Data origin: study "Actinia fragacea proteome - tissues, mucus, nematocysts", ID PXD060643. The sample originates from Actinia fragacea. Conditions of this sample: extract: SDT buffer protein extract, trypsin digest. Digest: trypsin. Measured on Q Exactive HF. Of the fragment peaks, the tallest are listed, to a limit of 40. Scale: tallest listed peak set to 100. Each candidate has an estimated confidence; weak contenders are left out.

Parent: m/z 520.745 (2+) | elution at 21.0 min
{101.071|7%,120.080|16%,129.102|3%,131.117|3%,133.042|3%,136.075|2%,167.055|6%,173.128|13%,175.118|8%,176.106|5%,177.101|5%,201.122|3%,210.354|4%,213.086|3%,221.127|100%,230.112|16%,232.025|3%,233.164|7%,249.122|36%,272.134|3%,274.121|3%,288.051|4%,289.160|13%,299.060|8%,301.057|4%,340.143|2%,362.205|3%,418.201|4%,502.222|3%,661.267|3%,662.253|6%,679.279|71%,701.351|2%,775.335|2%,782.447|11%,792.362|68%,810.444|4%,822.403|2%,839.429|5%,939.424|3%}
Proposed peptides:
- TFIC[Carbamidomethyl]TENR	99%
Modifications: carbamidomethylation on C4 | Formula: C43H69N13O15S | Monoisotopic mass: 1039.4757 Da | Intensity explained: 74% | Backbone bonds with an ion: 6 of 7 | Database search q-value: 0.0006 | Protein match: phosphoenolpyruvate carboxykinase (GTP) (LOC116303070, A0A6P8IMW7) | Order taken from the database: C4-T5
Fragment ions:
imm(F)	120.080
imm(C(cam))	133.042
y1	175.118
a2	221.127
b2	249.122
y2-NH3	272.134
int IC[Carbamidomethyl]	274.121
y2	289.160
y5++	340.143
b3	362.205
y3	418.201
y4-NH3	502.222
y5-H2O	661.267
y5-NH3	662.253
y5	679.279
y6-NH3	775.335
y6	792.362
y7	939.424